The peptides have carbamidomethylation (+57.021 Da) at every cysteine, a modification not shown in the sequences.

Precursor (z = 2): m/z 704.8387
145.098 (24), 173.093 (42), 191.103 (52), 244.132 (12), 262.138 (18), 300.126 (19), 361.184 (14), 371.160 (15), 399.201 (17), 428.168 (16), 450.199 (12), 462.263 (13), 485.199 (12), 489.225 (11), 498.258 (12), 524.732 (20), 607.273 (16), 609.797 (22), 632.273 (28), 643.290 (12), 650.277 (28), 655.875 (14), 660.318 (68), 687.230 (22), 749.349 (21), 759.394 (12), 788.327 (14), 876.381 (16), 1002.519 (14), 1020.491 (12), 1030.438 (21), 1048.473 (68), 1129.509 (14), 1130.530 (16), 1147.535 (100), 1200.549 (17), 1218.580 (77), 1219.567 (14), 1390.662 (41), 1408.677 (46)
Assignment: TASEGGFVNNAVATA (0.99)
Modified residues: none; Elemental formula: C59H93N17O23; Share of listed intensity explained: 64%; Bond coverage: 7 of 14; Measured neutral mass: 1407.663 Da; Order not fixed by the main ion series: T1-A2, S3-E4, G5-F7, N9-A11, T14-A15
Fragment ions:
145.098 24 a2
173.093 42 b2
191.103 52 y2
244.132 12 y3-H2O
262.138 18 y3
300.126 19 unassigned
361.184 14 unassigned
371.160 15 b4-H2O
399.201 17 int. VNNA
428.168 16 unassigned
450.199 12 unassigned
462.263 13 unassigned
485.199 12 b6-H2O
489.225 11 unassigned
498.258 12 unassigned
524.732 20 unassigned
607.273 16 unassigned
609.797 22 unassigned
632.273 28 b7-H2O
643.290 12 unassigned
650.277 28 b7
655.875 14 unassigned
660.318 68 unassigned
687.230 22 unassigned
749.349 21 b8
759.394 12 y8
788.327 14 unassigned
876.381 16 unassigned
1002.519 14 y11-H2O
1020.491 12 y11
1030.438 21 unassigned
1048.473 68 b11
1129.509 14 b12-H2O
1130.530 16 b12-NH3
1147.535 100 b12
1200.549 17 b13-H2O
1218.580 77 b13
1219.567 14 y13-NH3
1390.662 41 unassigned
1408.677 46 precursor

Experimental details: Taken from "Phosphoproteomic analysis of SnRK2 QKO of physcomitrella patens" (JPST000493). Conditions of this sample: organism: Physcomitrella patens. The proteins underwent trypsin digestion. Mass spectrometer used: TripleTOF 5600.